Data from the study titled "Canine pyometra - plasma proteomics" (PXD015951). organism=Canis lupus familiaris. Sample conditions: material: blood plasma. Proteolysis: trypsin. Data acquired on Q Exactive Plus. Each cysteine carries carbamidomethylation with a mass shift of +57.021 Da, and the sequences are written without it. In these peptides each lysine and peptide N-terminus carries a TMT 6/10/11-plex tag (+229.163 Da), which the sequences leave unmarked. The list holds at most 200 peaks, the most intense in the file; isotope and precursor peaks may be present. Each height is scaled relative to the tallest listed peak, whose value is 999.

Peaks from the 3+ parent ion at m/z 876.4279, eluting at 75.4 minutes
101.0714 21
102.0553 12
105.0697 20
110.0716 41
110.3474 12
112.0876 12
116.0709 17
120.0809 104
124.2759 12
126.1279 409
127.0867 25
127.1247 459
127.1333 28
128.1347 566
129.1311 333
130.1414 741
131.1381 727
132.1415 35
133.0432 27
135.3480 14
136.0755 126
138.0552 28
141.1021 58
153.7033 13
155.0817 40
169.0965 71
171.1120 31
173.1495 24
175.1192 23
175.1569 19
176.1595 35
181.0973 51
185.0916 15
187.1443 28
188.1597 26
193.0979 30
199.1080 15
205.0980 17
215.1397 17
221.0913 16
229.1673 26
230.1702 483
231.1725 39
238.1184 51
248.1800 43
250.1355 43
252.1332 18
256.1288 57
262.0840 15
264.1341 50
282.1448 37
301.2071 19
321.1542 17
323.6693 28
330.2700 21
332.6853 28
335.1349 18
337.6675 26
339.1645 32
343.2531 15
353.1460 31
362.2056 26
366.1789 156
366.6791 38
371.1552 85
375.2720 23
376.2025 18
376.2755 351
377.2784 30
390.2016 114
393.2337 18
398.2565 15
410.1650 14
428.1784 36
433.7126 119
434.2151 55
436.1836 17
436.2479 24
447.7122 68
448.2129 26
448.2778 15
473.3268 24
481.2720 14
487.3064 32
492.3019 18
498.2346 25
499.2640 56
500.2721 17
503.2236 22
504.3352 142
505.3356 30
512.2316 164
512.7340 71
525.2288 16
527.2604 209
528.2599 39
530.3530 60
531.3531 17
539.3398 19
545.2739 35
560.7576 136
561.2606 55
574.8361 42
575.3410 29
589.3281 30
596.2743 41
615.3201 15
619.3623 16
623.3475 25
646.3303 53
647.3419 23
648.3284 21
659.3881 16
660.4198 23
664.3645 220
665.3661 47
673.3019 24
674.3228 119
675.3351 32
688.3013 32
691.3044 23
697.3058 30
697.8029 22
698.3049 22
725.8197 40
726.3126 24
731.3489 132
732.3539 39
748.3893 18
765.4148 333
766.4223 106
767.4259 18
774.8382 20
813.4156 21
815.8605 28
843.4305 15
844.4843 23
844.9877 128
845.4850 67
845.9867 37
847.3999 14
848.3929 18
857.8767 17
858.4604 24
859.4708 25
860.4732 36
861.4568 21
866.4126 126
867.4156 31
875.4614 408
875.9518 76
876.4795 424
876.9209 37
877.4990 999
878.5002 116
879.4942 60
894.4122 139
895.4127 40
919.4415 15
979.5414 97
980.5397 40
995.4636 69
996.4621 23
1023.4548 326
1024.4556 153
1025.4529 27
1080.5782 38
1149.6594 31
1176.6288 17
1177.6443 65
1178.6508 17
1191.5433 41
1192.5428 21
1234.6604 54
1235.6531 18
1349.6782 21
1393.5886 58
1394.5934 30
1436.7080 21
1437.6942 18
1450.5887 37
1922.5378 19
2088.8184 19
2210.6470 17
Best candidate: CHFGYEPASDGPTTLTCQK
Certainty: confident
Mods: only the fixed ones
Calculated monoisotopic mass: 2626.2562 Da
Share of listed intensity explained: 70%
Backbone bonds with an ion: 17 of 18
Neutral mass: 2626.262 Da
Marked peaks: 376.2755 is y1 | 504.3352 is y2 | 664.3645 is y3 | 332.6853 is y3(2+) | 765.4148 is y4 | 979.5414 is y6 | 1080.5782 is y7 | 1177.6443 is y8 | 589.3281 is y8(2+) | 1234.6604 is y9 | 1349.6782 is y10 | 1436.7080 is y11 | 390.2016 is b1 | 527.2604 is b2 | 264.1341 is b2(2+) | 674.3228 is b3 | 337.6675 is b3(2+) | 731.3489 is b4 | 366.1789 is b4(2+) | 894.4122 is b5 | 447.7122 is b5(2+) | 1023.4548 is b6 | 512.2316 is b6(2+) | 560.7576 is b7(2+) | 1191.5433 is b8 | 596.2743 is b8(2+) | 1393.5886 is b10 | 697.3058 is b10(2+) | 725.8197 is b11(2+) | 487.3064 is y2-NH3 | 647.3419 is y3-NH3 | 748.3893 is y4-NH3 | 860.4732 is y5-H2O | 861.4568 is y5-NH3 | 481.2720 is y6-H2O(2+) | 503.2236 is b6-H2O(2+) | 688.3013 is b10-H2O(2+) | 815.8605 is b13-H2O(2+) | 362.2056 is a1 | 499.2640 is a2 | 646.3303 is a3 | 866.4126 is a5 | 995.4636 is a6 | 127.0867 is internal GP-CO | 141.1021 is internal PA-CO | 155.0817 is internal GP | 169.0965 is internal PA | 171.1120 is internal PT-CO | 181.0973 is internal PT-H2O | 187.1443 is internal TL-CO | 193.0979 is internal GY-CO | 199.1080 is internal PT | 205.0980 is internal FG | 215.1397 is internal TL | 221.0913 is internal GY | 238.1184 is internal PAS-H2O | 256.1288 is internal PAS | 262.0840 is internal TC | 371.1552 is internal PASD | 428.1784 is internal PASDG | 525.2288 is internal PASDGP | 101.0714 is Imm-Q | 102.0553 is Imm-E | 110.0716 is Imm-H | 120.0809 is Imm-F | 133.0432 is Imm-C(cam) | 136.0755 is Imm-Y | 230.1702 is tag ion | 126.1279 is tag reporter | 127.1247 is tag reporter | 127.1333 is tag reporter | 128.1347 is tag reporter | 129.1311 is tag reporter | 130.1414 is tag reporter | 131.1381 is tag reporter | 132.1415 is tag reporter iso1 | 231.1725 is tag ion iso1 | 366.6791 is b4(2+) iso1 | 377.2784 is y1 iso1 | 448.2129 is b5(2+) iso1 | 500.2721 is a2 iso1 | 505.3356 is y2 iso1 | 512.7340 is b6(2+) iso1 | 528.2599 is b2 iso1 | 561.2606 is b7(2+) iso1 | 665.3661 is y3 iso1 | 697.8029 is b10(2+) iso1 | 698.3049 is b10(2+) iso2 | 732.3539 is b4 iso1 | 766.4223 is y4 iso1 | 767.4259 is y4 iso2 | 867.4156 is a5 iso1 | 895.4127 is b5 iso1 | 980.5397 is y6 iso1 | 996.4621 is a6 iso1 | 1024.4556 is b6 iso1 | 1025.4529 is b6 iso2 | 1178.6508 is y8 iso1 | 1192.5428 is b8 iso1 | 1235.6531 is y9 iso1 | 1394.5934 is b10 iso1